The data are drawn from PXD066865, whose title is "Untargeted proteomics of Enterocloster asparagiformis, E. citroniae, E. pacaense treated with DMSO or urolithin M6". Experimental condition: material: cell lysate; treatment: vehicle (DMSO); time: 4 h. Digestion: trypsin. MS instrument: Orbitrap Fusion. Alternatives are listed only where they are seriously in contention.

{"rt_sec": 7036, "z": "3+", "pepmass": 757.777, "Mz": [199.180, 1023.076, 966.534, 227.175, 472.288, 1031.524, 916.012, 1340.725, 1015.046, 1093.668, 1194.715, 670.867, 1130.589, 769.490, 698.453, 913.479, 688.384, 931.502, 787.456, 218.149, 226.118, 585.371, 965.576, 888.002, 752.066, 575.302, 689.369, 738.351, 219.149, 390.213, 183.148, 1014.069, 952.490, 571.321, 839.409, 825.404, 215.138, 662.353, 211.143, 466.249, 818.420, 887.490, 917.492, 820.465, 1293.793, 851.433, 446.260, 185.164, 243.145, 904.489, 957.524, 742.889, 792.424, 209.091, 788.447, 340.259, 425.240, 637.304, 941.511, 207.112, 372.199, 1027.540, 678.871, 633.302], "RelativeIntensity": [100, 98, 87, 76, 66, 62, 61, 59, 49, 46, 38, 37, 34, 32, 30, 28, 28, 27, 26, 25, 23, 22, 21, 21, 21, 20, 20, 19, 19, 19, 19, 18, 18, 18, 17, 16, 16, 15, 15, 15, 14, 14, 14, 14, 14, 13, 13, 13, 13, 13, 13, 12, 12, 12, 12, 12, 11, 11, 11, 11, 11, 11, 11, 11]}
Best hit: IILTGGGTAGHVTPNLALIPSLR
Confidence: 0.99
Alternatives: none close
Mods: none
Chemical formula: C102H175N29O29
Calculated mass: 2270.3111 Da
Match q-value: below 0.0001
Species: Enterocloster hominis
Observed mass: 2270.309 Da
Order taken from the database: G5-H11, P14-L16, P20-R23
Peak assignments:
mz,ion
199.180,a2+
1023.076,y21++
966.534,y20++
227.175,b2+
472.288,y4+
916.012,y19++
1093.668,y10+
1194.715,y11+
769.490,y7+
698.453,y6+
585.371,y5+
183.148,IP-CO internal
1014.069,y21-H2O++
215.138,LT internal
211.143,IP internal
1293.793,y12+
957.524,y20-H2O++
340.259,b3+